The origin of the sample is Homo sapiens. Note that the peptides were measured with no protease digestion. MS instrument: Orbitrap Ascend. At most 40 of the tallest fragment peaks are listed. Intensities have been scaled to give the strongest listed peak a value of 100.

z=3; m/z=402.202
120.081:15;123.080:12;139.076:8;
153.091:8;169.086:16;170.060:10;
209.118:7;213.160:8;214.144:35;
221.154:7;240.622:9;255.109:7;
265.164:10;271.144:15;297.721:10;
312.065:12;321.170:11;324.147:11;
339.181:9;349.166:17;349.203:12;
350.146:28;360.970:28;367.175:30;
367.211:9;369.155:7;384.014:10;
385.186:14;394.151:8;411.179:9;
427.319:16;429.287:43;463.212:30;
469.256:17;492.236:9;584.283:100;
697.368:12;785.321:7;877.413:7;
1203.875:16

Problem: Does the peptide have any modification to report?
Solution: None to report.

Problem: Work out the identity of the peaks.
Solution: 469.256: y3, 584.283: y4, 697.368: y5, 324.147: b2, 411.179: b3, 120.081: immonium F

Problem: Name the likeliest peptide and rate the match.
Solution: WHSPLDRFF
Est. probability: 99%